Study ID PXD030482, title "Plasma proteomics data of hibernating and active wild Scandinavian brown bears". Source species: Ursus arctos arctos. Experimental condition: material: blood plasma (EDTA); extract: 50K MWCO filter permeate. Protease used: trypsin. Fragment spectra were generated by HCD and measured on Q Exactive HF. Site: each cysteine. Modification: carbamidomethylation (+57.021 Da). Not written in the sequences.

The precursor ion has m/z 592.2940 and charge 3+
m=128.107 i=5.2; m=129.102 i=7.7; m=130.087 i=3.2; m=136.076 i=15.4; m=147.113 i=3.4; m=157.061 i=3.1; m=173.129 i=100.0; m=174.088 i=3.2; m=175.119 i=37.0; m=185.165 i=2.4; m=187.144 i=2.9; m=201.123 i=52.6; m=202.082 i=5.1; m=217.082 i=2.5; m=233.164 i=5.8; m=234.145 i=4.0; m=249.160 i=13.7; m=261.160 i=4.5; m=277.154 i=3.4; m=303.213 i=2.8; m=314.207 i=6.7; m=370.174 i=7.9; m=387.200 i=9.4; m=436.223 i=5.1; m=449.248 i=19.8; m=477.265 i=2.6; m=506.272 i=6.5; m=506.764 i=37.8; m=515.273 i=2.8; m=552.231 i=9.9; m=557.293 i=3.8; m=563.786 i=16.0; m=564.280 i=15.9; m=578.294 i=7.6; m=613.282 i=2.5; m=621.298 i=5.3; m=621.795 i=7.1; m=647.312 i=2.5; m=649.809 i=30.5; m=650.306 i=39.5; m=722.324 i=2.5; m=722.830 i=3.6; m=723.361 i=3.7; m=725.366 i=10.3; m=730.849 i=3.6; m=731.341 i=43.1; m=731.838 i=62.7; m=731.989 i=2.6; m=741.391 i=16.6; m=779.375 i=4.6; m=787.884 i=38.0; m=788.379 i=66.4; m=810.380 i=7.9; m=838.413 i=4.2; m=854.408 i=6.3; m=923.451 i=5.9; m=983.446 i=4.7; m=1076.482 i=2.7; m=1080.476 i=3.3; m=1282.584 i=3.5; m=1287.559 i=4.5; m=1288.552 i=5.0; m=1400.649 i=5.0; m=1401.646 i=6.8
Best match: TVIYGDNDRPSGIPDR
Estimated probability: 99%
Not ruled out: none found
Chemical formula: C75H119N23O27 | Calculated monoisotopic mass: 1773.8646 Da | Precursor mass error: -2.5 ppm | Matched intensity: 76% | Bonds covered: 10 of 15 | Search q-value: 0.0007 | From protein: Ig-like domain-containing protein (A0A452TR62) | Position in protein: 70-85 | Order taken from the database: T1-V2, P10-I13, P14-D15
Annotation: 136.076 is Y immonium, 173.129 is a2, 175.119 is y1, 201.123 is b2, 249.160 is int IY-CO, 277.154 is int IY, 314.207 is b3, 370.174 is y3-NH3, 387.200 is y3, 449.248 is y8(2+), 506.764 is y9(2+), 563.786 is y10(2+), 621.298 is y11(2+), 621.795 is y11(2+)+i, 649.809 is y12(2+), 650.306 is y12(2+)+i, 722.830 is y13-NH3(2+), 731.341 is y13(2+), 731.838 is y13(2+)+i, 741.391 is y7, 779.375 is y14-NH3(2+), 787.884 is y14(2+), 788.379 is y14(2+)+i
Likely interfering peptide: NSEEFAAAMSK, 2+, precursor 592.77. Ions: 147.113 is y1, 202.082 is b2, 234.145 is y2, 436.223 is y4, 578.294 is y6, 725.366 is y7, 854.408 is y8, 983.446 is y9